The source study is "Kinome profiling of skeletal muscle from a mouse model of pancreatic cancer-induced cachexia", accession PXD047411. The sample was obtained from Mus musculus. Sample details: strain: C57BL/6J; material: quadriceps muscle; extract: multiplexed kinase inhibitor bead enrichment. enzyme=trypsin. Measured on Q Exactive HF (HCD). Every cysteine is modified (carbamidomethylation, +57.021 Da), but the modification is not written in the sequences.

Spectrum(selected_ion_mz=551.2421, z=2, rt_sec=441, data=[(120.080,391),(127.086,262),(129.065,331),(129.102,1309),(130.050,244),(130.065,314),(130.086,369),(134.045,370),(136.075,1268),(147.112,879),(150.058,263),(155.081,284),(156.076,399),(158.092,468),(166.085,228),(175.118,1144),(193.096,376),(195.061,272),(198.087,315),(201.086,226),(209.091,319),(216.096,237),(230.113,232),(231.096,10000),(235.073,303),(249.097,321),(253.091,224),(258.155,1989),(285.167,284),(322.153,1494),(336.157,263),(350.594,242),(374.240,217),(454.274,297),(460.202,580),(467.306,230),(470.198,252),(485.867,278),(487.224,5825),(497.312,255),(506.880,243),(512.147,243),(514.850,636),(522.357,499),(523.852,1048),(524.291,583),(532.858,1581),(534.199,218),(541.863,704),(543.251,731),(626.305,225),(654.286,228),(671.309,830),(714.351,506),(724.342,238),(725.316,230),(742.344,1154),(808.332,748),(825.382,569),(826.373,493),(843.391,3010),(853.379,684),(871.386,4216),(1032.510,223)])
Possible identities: {"QREEQAEPD": "99%"}
Modified residues: none | Elemental formula: C43H68N14O20 | Measured neutral mass: 1100.470 Da | Specificity: one end was not made by the enzyme | Stretches of unproven order: Q1-R2
Ions assigned:
| m/z | ion |
|---|---|
| 231.10 | y2 |
| 871.39 | b7 |
| 843.39 | a7 |
| 742.34 | b6 |
| 671.31 | b5 |
| 543.25 | b4 |
| 853.38 | b7-H2O |
| 714.35 | a6 |
| 134.05 | y1 |
| 285.17 | b2 |
| 336.16 | b5++ |
| 724.34 | b6-H2O |
| 725.32 | b6-NH3 |
| 654.29 | b5-NH3 |
| 201.09 | internal AE |